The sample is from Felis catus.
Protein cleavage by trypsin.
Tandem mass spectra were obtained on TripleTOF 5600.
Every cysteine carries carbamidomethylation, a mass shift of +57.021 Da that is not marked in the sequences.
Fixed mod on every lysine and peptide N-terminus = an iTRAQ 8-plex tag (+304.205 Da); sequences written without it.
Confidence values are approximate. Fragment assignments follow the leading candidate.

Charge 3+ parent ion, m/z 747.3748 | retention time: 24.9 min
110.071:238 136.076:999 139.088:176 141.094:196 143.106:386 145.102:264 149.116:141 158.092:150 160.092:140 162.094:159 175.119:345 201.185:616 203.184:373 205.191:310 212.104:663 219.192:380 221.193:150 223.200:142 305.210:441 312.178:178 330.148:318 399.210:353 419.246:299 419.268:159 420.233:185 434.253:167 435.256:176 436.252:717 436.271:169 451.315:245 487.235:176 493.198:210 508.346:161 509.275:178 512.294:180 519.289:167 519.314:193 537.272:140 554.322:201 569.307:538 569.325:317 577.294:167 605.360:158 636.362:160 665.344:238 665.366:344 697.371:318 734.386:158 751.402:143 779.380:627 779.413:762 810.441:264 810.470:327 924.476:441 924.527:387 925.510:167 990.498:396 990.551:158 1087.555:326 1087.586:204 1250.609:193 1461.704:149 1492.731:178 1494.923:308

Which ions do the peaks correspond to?
136.076 (imm. Y), 779.413 (b4), 436.252 (b1), 779.380 (y13-H2O 2+), 569.307 (y5), 305.210 (cleaved tag), 990.498 (b6), 399.210 (y3), 175.119 (y1), 665.366 (b3), 810.470 (y7), 1087.555 (y9), 697.371 (y6), 110.071 (imm. H), 1250.609 (y10), 512.294 (y4), 312.178 (y2), 519.289 (b2-H2O), 158.092 (y1-NH3), 1461.704 (y12), 751.402 (a4)

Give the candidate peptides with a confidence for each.
MTQNPNYYNLQGISHR, high, 99%